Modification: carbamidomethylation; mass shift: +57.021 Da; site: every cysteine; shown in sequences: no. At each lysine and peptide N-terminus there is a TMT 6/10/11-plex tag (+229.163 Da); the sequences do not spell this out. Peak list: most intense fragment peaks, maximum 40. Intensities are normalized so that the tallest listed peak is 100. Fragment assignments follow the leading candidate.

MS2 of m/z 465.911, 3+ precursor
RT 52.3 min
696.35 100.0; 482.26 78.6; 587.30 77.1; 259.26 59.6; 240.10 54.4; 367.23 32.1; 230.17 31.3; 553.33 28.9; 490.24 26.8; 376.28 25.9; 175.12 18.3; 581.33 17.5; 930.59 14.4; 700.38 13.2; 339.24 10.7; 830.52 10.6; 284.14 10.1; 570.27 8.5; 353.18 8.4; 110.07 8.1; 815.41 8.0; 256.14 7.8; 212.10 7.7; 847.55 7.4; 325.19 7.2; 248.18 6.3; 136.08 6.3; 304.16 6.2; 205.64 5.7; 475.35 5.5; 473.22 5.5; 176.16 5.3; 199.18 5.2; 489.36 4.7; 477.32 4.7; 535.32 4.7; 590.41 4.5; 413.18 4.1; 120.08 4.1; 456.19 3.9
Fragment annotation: 175.12 y1+, 304.16 y2+, 490.24 y3+, 587.30 y4+, 700.38 y5+, 815.41 y6+, 367.23 b1+, 482.26 b2+, 581.33 b3+, 696.35 b4+, 473.22 y3-NH3+, 570.27 y4-NH3+, 339.24 a1+, 553.33 a3+, 256.14 PW-CO internal, 284.14 PW internal, 413.18 PWE internal, 110.07 imm(H), 230.17 tag ion
Leading candidate: HDVDLPWER (prob. 0.99)
PTMs: only the fixed ones; Formula: C60[13C]4H95N16[15N]O18; Theoretical neutral mass: 1394.7146 Da; Matched intensity: 66%; Bonds covered: 8 of 8; Organism: Bacillus subtilis; Measured neutral mass: 1394.711 Da

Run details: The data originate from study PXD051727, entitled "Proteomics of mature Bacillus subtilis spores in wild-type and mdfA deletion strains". Source species: Bacillus subtilis PY79. Sample details: strain: PY79; material: mature spores; extract: high pH reversed-phase peptide fraction; fraction: 3. Protease: trypsin. MS/MS acquired on Orbitrap Fusion.